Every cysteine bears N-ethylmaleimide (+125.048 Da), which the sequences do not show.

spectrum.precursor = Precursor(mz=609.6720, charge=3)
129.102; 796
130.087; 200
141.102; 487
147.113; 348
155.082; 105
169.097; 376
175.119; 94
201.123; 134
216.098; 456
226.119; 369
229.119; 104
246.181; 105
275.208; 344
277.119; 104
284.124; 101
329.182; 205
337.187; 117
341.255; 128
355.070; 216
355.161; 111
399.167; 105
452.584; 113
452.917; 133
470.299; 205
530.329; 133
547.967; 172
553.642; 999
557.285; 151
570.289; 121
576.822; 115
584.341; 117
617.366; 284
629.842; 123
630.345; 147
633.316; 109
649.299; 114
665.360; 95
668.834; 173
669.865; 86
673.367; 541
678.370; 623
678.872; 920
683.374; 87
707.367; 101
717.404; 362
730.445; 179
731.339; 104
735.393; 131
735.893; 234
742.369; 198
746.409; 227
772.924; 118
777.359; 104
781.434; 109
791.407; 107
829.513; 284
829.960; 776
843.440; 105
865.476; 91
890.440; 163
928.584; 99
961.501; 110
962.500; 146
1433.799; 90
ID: PAPQFEGTAVVNKEIVK (99%)
Elemental formula: C83H135N21O25
Monoisotopic mass: 1825.9938 Da
Precursor mass error: +0.2 ppm
Organism: Drosophila melanogaster
Neutral mass: 1825.994 Da
Residues the ladder does not order: F5-A9, N12-I15
Fragment assignments: {"129.102": "y_1-H2O", "130.087": "y_1-NH3", "141.102": "a_2", "147.113": "y_1", "169.097": "b_2", "246.181": "y_2", "329.182": "int. GTAV", "341.255": "y_3-H2O", "470.299": "y_4-H2O", "553.642": "y_15 3+", "717.404": "y_13 2+", "730.445": "y_6", "772.924": "y_14-NH3 2+", "781.434": "y_14 2+", "829.513": "y_7", "829.960": "y_15 2+", "865.476": "y_16 2+", "928.584": "y_8", "1433.799": "y_13"}

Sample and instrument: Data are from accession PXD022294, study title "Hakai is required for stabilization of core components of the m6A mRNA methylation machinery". Sample: Drosophila melanogaster. Recorded for this sample: strain: S2R+; material: cells; genotype: control knockdown (lacZ dsRNA). Proteolysis was carried out with trypsin. Instrument used: Q Exactive Plus. Fragmentation used: HCD.